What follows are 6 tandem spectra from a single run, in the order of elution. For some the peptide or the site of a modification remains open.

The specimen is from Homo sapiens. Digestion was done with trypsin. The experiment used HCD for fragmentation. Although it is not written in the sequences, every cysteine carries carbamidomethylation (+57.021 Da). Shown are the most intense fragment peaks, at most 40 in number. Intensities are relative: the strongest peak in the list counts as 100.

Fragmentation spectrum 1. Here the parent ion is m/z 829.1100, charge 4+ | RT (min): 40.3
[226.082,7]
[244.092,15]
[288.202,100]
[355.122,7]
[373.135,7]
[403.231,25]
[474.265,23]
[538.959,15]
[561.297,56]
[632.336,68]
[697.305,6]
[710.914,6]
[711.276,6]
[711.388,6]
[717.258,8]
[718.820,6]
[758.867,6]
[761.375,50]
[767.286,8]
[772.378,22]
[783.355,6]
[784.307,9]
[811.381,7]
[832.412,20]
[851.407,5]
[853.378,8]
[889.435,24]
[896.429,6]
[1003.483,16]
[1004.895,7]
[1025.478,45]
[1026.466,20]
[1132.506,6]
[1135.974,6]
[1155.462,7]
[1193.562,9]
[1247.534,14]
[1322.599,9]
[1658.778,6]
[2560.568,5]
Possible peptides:
1. TAMSTPHVAEPAENEQDEQDENGAEASADLR at M+1 (prob. 0.70)
2. TAMSTPHVAEPAENEQ(+0.98)DEQDENGAEASADLR (prob. 0.10)
3. TAMSTPHVAEPAENEQDEQ(+0.98)DENGAEASADLR (prob. 0.10)
Labelled peaks (top candidate): 288.20 -> y2 | 632.34 -> y6 | 561.30 -> y5 | 761.38 -> y7 | 1025.48 -> b10 | 403.23 -> y3 | 889.44 -> y9 | 474.27 -> y4 | 832.41 -> y8 | 1003.48 -> y10 | 244.09 -> internal EN | 1247.53 -> y12 | 1322.60 -> b13 | 1193.56 -> b12 | 1155.46 -> b21(2+) | 355.12 -> internal ENE-H2O | 373.14 -> internal ENE | 226.08 -> internal EN-H2O | 1135.97 -> y21-NH3(2+) | 1132.51 -> y11 | 896.43 -> b9 | 783.36 -> b15(2+) | 718.82 -> b14(2+)

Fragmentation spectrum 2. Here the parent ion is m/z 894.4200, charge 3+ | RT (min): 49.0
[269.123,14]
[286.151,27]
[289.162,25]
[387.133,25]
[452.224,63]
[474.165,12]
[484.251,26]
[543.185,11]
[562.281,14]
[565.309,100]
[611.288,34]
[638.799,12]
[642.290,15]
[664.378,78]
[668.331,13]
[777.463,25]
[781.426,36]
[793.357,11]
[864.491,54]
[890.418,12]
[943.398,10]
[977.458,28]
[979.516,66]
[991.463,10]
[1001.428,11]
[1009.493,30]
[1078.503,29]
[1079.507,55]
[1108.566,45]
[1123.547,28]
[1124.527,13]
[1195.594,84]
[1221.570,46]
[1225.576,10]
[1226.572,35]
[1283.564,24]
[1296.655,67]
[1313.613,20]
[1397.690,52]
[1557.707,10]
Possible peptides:
1. ERPTPSLNNNCTTSEDSLVLYNR at M+1 (prob. 0.85)
Labelled peaks: 565.31 -> y4 | 1195.59 -> y10 | 664.38 -> y5 | 1296.66 -> y11 | 979.52 -> y8 | 452.22 -> y3 | 864.49 -> y7 | 1397.69 -> y12 | 1108.57 -> y9 | 781.43 -> b7 | 1009.49 -> b9 | 1123.55 -> b10 | 286.15 -> b2 | 484.25 -> b4 | 777.46 -> y6 | 289.16 -> y2 | 1283.56 -> b11 | 642.29 -> b11(2+) | 562.28 -> b10(2+) | 269.12 -> b2-NH3 | 668.33 -> b6 | 943.40 -> b17-H2O(2+) | 1557.71 -> y13

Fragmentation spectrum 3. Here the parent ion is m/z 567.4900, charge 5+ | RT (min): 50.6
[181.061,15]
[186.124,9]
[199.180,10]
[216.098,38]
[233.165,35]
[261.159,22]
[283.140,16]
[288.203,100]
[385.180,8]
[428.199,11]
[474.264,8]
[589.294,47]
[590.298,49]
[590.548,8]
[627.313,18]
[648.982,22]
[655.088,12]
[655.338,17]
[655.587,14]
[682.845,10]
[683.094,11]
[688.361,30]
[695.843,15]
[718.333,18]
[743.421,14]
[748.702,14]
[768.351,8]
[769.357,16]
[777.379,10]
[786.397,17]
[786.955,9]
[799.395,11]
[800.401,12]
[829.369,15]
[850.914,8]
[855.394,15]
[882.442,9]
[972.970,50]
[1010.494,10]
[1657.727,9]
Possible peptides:
1. SQFLIN(+0.98)GKPFYFHGVNKHEDADIR (prob. 0.65)
2. SQFLINGKPFYFHGVNKHEDADIR at M+1 (prob. 0.25)
Either deamidation, or the instrument picked a heavier isotope.
Labelled peaks (top candidate): 288.20 -> y2 | 972.97 -> y16(2+) | 589.29 -> y5 | 216.10 -> b2 | 233.17 -> internal FL-CO | 648.98 -> y16(3+) | 261.16 -> internal FL | 627.31 -> y11(2+) | 718.33 -> y6 | 695.84 -> y12(2+) | 855.39 -> y7 | 428.20 -> y7(2+) | 186.12 -> internal GK | 850.91 -> y14(2+) | 474.26 -> y4

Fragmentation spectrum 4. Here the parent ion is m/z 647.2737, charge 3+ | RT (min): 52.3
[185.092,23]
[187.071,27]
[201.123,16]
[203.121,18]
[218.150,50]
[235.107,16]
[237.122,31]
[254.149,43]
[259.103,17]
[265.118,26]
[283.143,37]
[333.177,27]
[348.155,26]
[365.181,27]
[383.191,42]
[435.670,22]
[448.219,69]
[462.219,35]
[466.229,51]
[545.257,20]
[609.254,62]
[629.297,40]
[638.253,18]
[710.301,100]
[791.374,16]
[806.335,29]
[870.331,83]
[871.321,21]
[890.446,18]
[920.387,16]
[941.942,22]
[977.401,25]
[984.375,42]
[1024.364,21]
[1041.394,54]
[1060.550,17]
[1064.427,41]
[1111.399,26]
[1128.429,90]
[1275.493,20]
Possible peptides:
1. EGITTYFSGNCTM(+15.99)EDAK (prob. 0.99)
Labelled peaks: 710.30 -> y6 | 1128.43 -> y10 | 870.33 -> y7 | 609.25 -> y5 | 1041.39 -> y9 | 218.15 -> y2 | 383.19 -> b4-H2O | 984.38 -> y8 | 1064.43 -> y10-CH4SO | 462.22 -> y4 | 237.12 -> internal TY-CO | 806.34 -> y7-CH4SO | 187.07 -> b2 | 333.18 -> y3 | 265.12 -> internal TY | 1111.40 -> y10-NH3 | 977.40 -> y9-CH4SO | 435.67 -> y7(2+) | 1024.36 -> y9-NH3 | 1275.49 -> y11 | 545.26 -> y5-CH4SO | 638.25 -> y11(2+) | 259.10 -> internal SGN | 201.12 -> y2-NH3 | 235.11 -> internal FS

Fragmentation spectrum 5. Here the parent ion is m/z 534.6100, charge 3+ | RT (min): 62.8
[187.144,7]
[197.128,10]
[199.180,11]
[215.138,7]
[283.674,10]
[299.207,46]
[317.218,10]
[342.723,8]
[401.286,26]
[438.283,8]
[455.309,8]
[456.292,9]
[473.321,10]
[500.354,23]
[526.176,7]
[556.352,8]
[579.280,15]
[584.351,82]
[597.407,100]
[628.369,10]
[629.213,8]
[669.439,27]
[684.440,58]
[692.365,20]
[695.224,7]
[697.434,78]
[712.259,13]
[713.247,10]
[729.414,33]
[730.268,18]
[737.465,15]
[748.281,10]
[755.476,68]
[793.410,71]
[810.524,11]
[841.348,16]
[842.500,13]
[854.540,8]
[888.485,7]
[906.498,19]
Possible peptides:
1. WDDETTVASPVILR (prob. 0.90)
Labelled peaks: 597.41 -> y5 | 755.48 -> y7 | 684.44 -> y6 | 299.21 -> y5(2+) | 401.29 -> y3 | 500.35 -> y4 | 730.27 -> b6-H2O | 737.47 -> y7-H2O | 197.13 -> internal PV | 748.28 -> b6 | 342.72 -> y6(2+) | 854.54 -> y8 | 629.21 -> b5-H2O

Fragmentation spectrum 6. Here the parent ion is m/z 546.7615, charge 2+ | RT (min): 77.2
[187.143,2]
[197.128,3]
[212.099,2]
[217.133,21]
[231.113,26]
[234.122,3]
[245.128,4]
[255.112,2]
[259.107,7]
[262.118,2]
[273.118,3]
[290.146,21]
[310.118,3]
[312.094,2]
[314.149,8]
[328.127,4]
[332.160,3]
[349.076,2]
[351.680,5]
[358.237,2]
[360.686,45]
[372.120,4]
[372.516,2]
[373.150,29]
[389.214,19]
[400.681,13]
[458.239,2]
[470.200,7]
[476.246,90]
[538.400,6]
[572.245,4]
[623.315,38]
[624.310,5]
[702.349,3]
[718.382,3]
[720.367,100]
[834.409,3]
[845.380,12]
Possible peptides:
1. (-17.03)-QFNPFSVDR (prob. 0.99)
Labelled peaks: 720.37 -> y6 | 476.25 -> y4 | 360.69 -> y6(2+) | 623.32 -> y5 | 373.15 -> b3 | 231.11 -> a2 | 217.13 -> internal PF-CO | 290.15 -> y2 | 389.21 -> y3 | 314.15 -> internal PFS-H2O | 259.11 -> b2 | 470.20 -> b4 | 351.68 -> y6-H2O(2+) | 245.13 -> internal PF | 332.16 -> internal PFS | 234.12 -> internal FN-CO | 834.41 -> y7 | 273.12 -> y2-NH3 | 458.24 -> y4-H2O | 262.12 -> internal FN